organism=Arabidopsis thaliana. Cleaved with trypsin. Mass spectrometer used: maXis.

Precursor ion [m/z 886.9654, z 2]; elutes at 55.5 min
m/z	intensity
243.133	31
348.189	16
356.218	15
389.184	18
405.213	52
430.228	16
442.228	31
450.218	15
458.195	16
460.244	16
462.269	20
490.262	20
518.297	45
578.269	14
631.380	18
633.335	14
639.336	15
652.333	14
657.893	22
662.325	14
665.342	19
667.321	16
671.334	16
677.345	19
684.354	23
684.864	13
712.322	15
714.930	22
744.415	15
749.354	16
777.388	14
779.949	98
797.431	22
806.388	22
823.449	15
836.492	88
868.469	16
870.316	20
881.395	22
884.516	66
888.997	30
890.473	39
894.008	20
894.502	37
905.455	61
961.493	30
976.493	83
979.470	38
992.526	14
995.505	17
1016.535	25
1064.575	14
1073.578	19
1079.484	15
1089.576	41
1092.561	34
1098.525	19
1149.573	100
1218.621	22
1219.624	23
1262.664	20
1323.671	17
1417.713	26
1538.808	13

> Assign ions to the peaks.
450.218: y(4)
677.345: y(6) +VQ
806.388: y(7) +E
905.455: y(8) +V
976.493: y(9) +A
1089.576: y(10) +I
1218.621: y(11) +E
1417.713: y(13) +AQ
243.133: b(2) +LE
356.218: b(3) +I
684.354: b(6) +AQE
797.431: b(7) +I
868.469: b(8) +A
667.321: b(6)-NH3
442.228: int EIAQ
1219.624: y(11) 13C

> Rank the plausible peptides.
LEIAQEIAVEVQSESK
Conf.: 0.99
Next best: n/a

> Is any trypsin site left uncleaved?
Missed sites: 0.